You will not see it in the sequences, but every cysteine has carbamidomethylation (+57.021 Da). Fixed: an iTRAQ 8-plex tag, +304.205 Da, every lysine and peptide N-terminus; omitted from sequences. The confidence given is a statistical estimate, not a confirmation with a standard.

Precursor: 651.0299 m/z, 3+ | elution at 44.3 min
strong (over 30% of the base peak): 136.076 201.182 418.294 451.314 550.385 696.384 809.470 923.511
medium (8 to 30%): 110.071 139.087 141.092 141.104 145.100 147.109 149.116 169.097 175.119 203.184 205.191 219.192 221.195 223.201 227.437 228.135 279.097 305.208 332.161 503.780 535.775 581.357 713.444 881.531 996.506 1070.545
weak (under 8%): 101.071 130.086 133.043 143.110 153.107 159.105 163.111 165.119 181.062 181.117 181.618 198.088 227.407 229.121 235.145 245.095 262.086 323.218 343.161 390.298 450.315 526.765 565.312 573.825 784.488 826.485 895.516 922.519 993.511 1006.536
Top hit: LYDLNM(+15.99)PAYVK
Match probability: 99%
Close rivals: none
Modifications: oxidation on M6; Chemical formula: C76[13C]14H143N19[15N]2O24S; Precursor error: -3.4 ppm; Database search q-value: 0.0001; Neutral mass: 1950.068 Da; Residues the ladder does not order: none
Fragment matches:
| m/z | ion |
|---|---|
| 136.076 | immonium Y |
| 169.097 | internal PA |
| 228.135 | internal LN |
| 245.095 | internal M(+15.99)P |
| 262.086 | internal NM(+15.99) |
| 279.097 | internal YD |
| 332.161 | internal PAY |
| 343.161 | internal DLN |
| 390.298 | a1 |
| 418.294 | b1 |
| 451.314 | y1 |
| 550.385 | y2 |
| 581.357 | b2 |
| 696.384 | b3 |
| 713.444 | y3 |
| 784.488 | y4 |
| 809.470 | b4 |
| 881.531 | y5 |
| 895.516 | a5 |
| 923.511 | b5 |
| 1070.545 | b6 |

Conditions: Sample from Capra hircus. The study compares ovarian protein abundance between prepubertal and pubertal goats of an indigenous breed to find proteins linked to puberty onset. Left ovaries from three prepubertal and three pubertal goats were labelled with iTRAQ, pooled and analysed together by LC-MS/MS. Sample conditions: strain: Anhui white goat; material: ovary; itraq mix: prepubertal and pubertal ovaries. enzyme=trypsin. The measurements were made on Q Exactive HF.